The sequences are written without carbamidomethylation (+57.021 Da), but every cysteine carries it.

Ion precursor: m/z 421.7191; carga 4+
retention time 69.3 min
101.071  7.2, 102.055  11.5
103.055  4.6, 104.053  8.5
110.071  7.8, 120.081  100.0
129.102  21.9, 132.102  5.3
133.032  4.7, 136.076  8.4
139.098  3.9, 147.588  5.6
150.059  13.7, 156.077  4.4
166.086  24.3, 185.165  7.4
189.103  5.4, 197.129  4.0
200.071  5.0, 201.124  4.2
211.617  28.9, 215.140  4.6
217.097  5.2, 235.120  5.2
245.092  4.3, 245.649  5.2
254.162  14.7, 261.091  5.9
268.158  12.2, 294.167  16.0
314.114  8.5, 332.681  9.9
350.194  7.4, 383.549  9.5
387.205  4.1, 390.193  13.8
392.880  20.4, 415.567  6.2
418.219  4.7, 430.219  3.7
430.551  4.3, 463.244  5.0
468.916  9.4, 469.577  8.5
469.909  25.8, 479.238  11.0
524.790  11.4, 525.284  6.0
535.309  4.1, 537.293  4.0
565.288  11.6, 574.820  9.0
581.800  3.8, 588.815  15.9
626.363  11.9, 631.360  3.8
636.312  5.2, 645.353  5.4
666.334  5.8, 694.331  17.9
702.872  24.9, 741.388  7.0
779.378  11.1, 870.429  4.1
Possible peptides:
1. RHQLEDLRQLDNF: 99%
Mass error: -0.9 ppm
Intensity explained: 51%
Bonds covered: 10 of 12
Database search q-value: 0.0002
From protein: RNA-binding protein 12B (RBM12B, Q8IXT5)
Organism: Homo sapiens
Precursor neutral mass: 1682.847 Da
Annotation: 101.071 (immonium Q), 102.055 (immonium E), 110.071 (immonium H), 120.081 (immonium F), 147.588 (b2 2+), 166.086 (y1), 211.617 (b3 2+), 268.158 (b4 2+), 294.167 (b2), 332.681 (b5 2+), 350.194 (b8 3+), 390.193 (b6 2+), 392.880 (b9 3+), 468.916 (b11 3+), 524.790 (b8 2+), 535.309 (b4), 588.815 (b9 2+), 645.353 (b10 2+), 702.872 (b11 2+), 779.378 (b6)

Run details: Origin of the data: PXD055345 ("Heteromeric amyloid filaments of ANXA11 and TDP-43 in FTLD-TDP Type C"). Species sampled: Homo sapiens. Sample conditions: material: prefrontal cortex, sarkosyl-insoluble filament extract; clinical group: FTLD-TDP type C; extract: sarkosyl-insoluble, chymotrypsin digest; fraction: 3. Protease: chymotrypsin. The fragmentation method was HCD, and the measurements were made on Q Exactive Plus.